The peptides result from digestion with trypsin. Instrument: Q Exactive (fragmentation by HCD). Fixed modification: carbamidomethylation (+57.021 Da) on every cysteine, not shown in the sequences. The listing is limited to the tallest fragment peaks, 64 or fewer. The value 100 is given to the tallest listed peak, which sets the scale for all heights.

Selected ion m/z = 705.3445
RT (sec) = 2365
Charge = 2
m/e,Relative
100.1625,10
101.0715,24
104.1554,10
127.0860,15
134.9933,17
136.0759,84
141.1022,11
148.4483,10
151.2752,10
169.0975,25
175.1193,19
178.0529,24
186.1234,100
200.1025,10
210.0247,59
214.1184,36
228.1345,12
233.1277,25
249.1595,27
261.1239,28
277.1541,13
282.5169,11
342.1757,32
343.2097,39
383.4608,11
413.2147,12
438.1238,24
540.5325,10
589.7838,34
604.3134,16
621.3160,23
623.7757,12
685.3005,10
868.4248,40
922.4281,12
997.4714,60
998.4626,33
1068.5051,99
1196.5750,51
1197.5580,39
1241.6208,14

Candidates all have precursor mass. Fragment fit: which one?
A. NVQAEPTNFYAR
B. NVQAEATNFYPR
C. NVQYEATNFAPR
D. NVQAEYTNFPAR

Option D. b and y ion matches: 8 for A, 8 for B, 7 for C and 10 for D.

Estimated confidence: 0.99
Fragment annotation: 101.07 imm. Q, 136.08 imm. Y, 141.10 int(PA-CO), 169.10 int(PA), 175.12 y1, 186.12 a2, 200.10 int(QA), 214.12 b2, 228.13 int(VQ), 342.18 b3, 343.21 y3, 413.21 b4, 589.78 y10-H2O 2+, 604.31 y5, 868.42 y7, 997.47 y8, 1068.51 y9, 1196.58 y10